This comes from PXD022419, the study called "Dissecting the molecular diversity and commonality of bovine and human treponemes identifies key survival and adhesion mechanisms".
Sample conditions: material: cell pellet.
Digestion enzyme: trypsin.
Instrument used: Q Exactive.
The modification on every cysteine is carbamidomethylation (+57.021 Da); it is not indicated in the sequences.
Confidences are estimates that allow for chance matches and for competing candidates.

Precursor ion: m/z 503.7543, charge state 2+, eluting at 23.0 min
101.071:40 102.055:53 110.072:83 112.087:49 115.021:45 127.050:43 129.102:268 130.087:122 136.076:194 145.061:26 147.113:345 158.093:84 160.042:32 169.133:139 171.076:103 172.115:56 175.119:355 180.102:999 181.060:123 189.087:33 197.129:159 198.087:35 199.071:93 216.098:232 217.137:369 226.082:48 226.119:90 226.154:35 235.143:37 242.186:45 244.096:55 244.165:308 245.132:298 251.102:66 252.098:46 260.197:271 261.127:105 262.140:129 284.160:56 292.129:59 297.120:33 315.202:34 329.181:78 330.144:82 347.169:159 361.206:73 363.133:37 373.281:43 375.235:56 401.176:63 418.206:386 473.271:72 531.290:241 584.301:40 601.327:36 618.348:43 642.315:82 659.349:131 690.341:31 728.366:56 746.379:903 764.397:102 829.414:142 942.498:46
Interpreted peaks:
- y_1, 175.119
- y_3, 347.169
- y_4, 418.206
- y_5, 531.290
- y_6, 659.349
- y_7, 746.379
- b_2, 261.127
- y_1-NH3, 158.093
- y_4-NH3, 401.176
- y_7-H2O, 728.366
- y_8-CH4SO, 829.414
- b_2-CH4SO, 197.129
- b_3-CH4SO, 284.160
- int(AGD), 244.096
- int(SQI), 329.181
- int(M[Oxidation]SQ), 363.133
- imm(Q), 101.071
- imm(R-NH3), 112.087
Candidate: LM[Oxidation]SQIAGDR - high, 99%
Modified residues: oxidation on M2
Formula: C40H71N13O15S
Intensity explained: 36%
Measured neutral mass: 1005.494 Da
Residues whose order the peaks leave open: L1-M2, G7-D8